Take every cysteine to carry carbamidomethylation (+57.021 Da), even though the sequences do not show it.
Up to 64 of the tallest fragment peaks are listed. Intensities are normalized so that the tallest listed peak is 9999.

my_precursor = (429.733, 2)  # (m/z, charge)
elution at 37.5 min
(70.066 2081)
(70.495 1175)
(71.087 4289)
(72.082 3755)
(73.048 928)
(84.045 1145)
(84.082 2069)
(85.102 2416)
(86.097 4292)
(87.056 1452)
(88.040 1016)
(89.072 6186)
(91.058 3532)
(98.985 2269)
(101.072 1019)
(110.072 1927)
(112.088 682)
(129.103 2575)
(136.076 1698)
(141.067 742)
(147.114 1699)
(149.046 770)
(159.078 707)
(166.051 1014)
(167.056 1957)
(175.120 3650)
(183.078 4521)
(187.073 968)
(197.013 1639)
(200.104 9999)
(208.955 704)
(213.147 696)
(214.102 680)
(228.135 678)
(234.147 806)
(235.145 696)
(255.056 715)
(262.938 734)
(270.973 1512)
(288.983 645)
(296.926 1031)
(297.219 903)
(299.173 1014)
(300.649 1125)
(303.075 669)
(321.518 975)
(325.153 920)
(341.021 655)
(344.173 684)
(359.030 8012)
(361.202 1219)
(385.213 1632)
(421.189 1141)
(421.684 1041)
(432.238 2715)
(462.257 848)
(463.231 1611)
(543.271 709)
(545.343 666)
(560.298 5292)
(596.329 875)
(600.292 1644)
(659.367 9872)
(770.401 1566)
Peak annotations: 72.08 (immonium V) | 84.05 (immonium Q-NH3) | 101.07 (immonium Q) | 112.09 (immonium R-NH3) | 175.12 (y1) | 183.08 (b2-NH3) | 200.10 (b2) | 299.17 (b3) | 344.17 (y2-NH3) | 361.20 (y2) | 432.24 (y3) | 543.27 (y4-NH3) | 560.30 (y4) | 659.37 (y5) | 770.40 (y6-NH3)
Interpretation: AQVQAWR
Estimated confidence: firm, 99%
Elemental formula: C38H59N13O10
Theoretical neutral mass: 857.4508 Da
Share of listed intensity explained: 38%
Bonds covered: 5 of 6
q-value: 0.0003
Precursor neutral mass: 857.451 Da
Residues whose order the peaks leave open: A1-Q2

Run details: Proteolysis was carried out with trypsin. Analysis was carried out on Q Exactive.